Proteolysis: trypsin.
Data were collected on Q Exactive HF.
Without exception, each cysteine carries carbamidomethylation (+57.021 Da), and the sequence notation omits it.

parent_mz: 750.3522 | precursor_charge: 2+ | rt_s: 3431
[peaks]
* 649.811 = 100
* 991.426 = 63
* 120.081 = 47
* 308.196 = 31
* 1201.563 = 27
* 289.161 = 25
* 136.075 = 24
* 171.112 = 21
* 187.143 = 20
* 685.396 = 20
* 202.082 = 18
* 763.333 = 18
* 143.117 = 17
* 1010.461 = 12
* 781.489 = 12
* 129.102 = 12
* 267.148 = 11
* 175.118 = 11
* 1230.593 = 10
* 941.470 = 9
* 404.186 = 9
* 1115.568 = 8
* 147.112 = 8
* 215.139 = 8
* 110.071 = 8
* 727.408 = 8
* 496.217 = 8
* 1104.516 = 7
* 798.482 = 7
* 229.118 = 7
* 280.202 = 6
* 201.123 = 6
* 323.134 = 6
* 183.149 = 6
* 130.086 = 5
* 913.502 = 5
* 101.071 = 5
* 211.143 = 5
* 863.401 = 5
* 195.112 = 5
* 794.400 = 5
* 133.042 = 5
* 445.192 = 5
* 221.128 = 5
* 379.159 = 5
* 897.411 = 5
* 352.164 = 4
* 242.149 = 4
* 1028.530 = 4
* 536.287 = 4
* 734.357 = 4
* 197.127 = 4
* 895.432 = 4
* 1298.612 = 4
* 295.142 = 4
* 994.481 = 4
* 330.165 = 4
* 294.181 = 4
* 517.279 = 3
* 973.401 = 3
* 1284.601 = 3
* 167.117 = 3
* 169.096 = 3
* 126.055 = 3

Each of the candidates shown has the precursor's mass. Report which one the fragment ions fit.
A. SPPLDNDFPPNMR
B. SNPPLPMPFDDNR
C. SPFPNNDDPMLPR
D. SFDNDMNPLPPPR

Best fit: B

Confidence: secure, 99%
Ions assigned: 175.118 = y1, 289.161 = y2, 404.186 = y3, 763.333 = y6, 991.426 = y8, 496.217 = y8^2+, 1104.516 = y9, 1201.563 = y10, 1298.612 = y11, 649.811 = y11^2+, 202.082 = b2, 379.159 = b4-NH3, 167.117 = int. PP-CO, 183.149 = int. PL-CO, 195.112 = int. PP, 211.143 = int. PL, 308.196 = int. PPL, 536.287 = int. PPLPM, 120.081 = F immonium